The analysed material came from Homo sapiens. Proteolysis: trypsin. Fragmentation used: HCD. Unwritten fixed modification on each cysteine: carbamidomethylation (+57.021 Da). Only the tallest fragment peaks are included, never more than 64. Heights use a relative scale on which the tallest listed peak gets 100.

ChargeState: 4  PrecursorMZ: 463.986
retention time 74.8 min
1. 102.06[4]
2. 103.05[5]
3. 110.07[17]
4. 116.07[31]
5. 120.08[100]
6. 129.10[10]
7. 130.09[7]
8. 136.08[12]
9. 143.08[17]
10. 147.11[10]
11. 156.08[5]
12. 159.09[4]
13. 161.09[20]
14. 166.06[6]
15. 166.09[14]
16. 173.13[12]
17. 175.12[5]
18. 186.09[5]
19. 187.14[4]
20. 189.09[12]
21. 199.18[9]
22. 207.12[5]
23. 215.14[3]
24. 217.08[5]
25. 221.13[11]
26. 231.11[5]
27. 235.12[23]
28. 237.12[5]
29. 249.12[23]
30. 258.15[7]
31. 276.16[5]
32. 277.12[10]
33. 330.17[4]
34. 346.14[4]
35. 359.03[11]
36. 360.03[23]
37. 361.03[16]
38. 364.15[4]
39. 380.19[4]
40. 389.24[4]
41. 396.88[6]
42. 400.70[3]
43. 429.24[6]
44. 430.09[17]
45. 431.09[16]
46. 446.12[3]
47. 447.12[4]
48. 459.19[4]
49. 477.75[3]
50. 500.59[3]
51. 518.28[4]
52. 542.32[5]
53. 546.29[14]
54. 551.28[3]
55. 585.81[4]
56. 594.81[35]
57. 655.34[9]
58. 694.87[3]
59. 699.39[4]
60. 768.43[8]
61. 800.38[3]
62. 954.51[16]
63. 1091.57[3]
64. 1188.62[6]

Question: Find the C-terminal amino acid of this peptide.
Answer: It is lysine (K).

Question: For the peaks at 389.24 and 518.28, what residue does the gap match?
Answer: Taking the difference yields 129.04, in agreement with glutamate (E), residue mass 129.04.

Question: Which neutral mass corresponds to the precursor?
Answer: 1851.915 Da = 4 × (m/z − 1.00728).

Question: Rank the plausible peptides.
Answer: STFESIPHWIHEIEK (confidence 99%)

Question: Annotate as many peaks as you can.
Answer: immonium E = 102.06 | immonium H = 110.07 | immonium F = 120.08 | y1-H2O+ = 129.10 | y1-NH3+ = 130.09 | y1+ = 147.11 | immonium W = 159.09 | a2+ = 161.09 | b2+ = 189.09 | int(PH-CO) = 207.12 | int(ES) = 217.08 | int(TF-CO) = 221.13 | int(TF-H2O) = 231.11 | int(PH) = 235.12 | int(TF) = 249.12 | y2-H2O+ = 258.15 | y2+ = 276.16 | int(FE) = 277.12 | int(ESI) = 330.17 | int(FES-H2O) = 346.14 | int(FES) = 364.15 | int(IHE) = 380.19 | y3+ = 389.24 | y9+++ = 396.88 | y7++ = 477.75 | y4+ = 518.28 | y8++ = 546.29 | y9-H2O++ = 585.81 | y9++ = 594.81 | y5+ = 655.34 | y11++ = 694.87 | y6+ = 768.43 | int(PHWIHE) = 800.38 | y7+ = 954.51 | y8+ = 1091.57 | y9+ = 1188.62

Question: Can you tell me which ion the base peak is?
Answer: It is immonium F at m/z 120.08: the immonium ion of phenylalanine.

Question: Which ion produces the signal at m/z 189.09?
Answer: Identity of m/z 189.09: b2+ - the first 2 residues (ST), charge 1+.

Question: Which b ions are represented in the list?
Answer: b2.

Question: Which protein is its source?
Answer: Ras-related protein Rab-19 (RAB19, A4D1S5), residues 103 to 117.